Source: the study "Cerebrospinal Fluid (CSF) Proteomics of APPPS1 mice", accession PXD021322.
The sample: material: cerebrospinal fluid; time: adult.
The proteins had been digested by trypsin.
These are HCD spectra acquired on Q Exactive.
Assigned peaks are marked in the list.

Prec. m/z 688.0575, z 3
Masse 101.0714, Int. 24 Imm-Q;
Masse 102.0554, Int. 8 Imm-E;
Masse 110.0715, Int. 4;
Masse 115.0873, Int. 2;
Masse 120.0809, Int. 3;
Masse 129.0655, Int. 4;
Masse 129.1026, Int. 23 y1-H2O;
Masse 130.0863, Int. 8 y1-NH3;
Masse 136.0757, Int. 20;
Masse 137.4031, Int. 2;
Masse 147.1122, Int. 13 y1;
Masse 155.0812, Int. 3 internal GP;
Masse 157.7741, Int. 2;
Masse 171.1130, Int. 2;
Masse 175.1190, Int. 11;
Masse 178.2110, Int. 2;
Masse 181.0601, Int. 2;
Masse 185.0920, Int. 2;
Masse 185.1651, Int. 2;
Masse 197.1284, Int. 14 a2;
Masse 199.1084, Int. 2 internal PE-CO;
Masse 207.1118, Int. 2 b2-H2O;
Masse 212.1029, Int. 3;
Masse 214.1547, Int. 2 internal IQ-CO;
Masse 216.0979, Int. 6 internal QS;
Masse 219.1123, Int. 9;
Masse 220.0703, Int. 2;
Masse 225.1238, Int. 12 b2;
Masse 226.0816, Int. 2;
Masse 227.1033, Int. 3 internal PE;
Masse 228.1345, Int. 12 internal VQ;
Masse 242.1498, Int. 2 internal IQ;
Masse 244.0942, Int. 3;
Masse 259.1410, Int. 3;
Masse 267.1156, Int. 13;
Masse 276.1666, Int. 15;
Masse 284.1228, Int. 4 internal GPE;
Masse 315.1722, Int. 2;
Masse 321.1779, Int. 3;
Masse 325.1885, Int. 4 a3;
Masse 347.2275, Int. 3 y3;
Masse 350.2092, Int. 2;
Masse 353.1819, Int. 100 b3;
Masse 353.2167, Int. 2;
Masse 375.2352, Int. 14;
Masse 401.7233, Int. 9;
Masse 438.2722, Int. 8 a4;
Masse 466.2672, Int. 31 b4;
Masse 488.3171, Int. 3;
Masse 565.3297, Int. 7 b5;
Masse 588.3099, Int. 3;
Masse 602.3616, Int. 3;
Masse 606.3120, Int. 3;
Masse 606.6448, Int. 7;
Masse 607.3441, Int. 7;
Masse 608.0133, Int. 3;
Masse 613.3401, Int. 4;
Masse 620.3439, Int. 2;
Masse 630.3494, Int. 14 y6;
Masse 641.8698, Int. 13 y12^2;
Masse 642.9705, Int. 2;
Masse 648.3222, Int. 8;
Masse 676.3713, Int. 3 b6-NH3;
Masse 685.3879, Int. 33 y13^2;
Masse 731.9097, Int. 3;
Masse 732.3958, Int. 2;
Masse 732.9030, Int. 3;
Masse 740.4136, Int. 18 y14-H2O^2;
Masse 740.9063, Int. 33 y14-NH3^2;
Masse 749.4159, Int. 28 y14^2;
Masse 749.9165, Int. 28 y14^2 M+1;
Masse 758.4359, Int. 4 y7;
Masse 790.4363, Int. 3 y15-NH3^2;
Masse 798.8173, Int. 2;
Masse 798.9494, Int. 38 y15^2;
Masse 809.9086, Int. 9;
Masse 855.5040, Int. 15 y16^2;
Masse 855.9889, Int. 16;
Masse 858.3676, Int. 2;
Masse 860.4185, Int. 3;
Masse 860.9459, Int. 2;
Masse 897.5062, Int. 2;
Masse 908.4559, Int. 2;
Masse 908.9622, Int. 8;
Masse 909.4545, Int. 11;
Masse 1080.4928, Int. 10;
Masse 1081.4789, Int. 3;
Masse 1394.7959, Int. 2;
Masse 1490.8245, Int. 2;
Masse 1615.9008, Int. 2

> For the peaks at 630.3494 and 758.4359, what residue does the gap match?
Subtraction gives 128.0865, which matches the residue mass of lysine (K) (128.0950).

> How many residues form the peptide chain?
19 residues long.

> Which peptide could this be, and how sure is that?
[-17.0265]-QIQLVQSGPELKKPGETVK
Estimated confidence: 0.99